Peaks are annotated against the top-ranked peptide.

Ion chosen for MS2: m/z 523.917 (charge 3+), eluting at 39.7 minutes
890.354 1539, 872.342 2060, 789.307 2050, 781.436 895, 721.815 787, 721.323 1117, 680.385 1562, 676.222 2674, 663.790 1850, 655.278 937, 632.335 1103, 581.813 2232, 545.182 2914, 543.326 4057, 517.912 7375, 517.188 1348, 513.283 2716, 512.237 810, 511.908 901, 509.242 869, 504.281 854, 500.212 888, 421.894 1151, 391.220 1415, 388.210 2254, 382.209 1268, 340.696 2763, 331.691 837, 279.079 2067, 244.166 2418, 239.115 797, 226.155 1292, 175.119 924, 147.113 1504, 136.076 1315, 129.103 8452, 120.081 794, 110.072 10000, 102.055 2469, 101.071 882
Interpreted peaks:
110.072: immonium H
129.103: y1-H2O
136.076: immonium Y
147.113: y1
226.155: y2-H2O
239.115: TH internal
244.166: y2
279.079: a2
340.696: y6++
388.210: y10+++
391.220: y7++
421.894: y11+++
504.281: y9-H2O++
513.283: y9++
517.188: a4
517.912: precursor-H2O+++
543.326: y5
545.182: b4
581.813: y10++
632.335: y11++
655.278: b11-NH3++
663.790: b11++
676.222: b5
680.385: y6
781.436: y7
789.307: b6
872.342: b7-H2O
890.354: b7
Rank 1: C(pyrocam)YTHMITHGNKPK (favoured)

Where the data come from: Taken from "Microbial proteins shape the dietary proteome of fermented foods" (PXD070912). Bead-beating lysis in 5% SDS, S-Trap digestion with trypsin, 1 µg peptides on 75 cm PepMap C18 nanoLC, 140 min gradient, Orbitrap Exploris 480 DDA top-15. Recorded for this sample: material: tempeh; extract: SDS lysate, S-Trap tryptic peptides. The proteins were cleaved with trypsin. The instrument was Orbitrap Exploris 480, and the fragmentation method was HCD.